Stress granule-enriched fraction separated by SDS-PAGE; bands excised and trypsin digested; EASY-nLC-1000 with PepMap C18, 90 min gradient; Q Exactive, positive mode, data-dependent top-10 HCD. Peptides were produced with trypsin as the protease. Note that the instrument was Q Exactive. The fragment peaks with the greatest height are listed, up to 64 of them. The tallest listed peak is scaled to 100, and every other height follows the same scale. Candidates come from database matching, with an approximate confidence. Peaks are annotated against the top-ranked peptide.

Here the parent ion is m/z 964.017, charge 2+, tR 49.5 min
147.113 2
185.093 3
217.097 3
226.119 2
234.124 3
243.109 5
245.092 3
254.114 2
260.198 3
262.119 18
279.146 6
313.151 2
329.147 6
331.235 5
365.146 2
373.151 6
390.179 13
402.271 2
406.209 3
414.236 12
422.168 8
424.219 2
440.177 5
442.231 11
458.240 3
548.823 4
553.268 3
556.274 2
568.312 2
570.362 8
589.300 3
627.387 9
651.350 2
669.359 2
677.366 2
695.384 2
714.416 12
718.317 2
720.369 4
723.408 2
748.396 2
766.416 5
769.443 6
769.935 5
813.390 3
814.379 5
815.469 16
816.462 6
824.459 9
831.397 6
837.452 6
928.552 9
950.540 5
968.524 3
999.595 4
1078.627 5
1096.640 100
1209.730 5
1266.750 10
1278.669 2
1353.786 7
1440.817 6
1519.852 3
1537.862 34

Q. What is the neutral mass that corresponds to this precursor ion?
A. 1926.019 Da, which is the difference m/z − 1.00728 multiplied by 2.

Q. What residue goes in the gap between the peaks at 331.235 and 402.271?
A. The peaks are 71.036 apart, matching alanine (A) with residue mass 71.037.

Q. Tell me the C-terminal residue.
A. Lysine (K)

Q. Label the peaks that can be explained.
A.
y1 +K 147.113
y2 +L 260.198
y3 +A 331.235
y4 +A 402.271
y6 +PA 570.362
y7 +G 627.387
y8 +S 714.416
y9 +T 815.469
y10 +L 928.552
y11 +A 999.595
y12 +P 1096.640
y12 2+ 548.823
y13 +L 1209.730
y14 +G 1266.750
y15 +S 1353.786
y16 +S 1440.817
y17 +P 1537.862
y17 2+ 769.443
b2 +FN 262.119
b3 +Q 390.179
b7 718.317
b8 +L 831.397
y12-H2O 1078.627
y17-H2O 1519.852
y18-H2O 2+ 824.459
b2-NH3 245.092
b3-NH3 373.151
b8-H2O 813.390
b8-NH3 814.379
a2 234.124
internal-PS 185.093
internal-QP 226.119
internal-NQ 243.109
internal-QPS 313.151
internal-PSSG 329.147
internal-PSSGL 442.231

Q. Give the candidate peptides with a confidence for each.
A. FNQPSSGLPALTSGPAAALK (confident)

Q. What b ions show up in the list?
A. b2, b3, b7 and b8.

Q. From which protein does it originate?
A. Large ribosomal subunit protein uL3m (FUG_LOCUS289766, A0A4E9DEJ0, Gibberella zeae), residues 48 to 67 (other genes whose proteins hold it: 1).

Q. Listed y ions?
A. y1, y2, y3, y4, y6, y7, y8, y9, y10, y11, y12, y13, y14, y15, y16 and y17.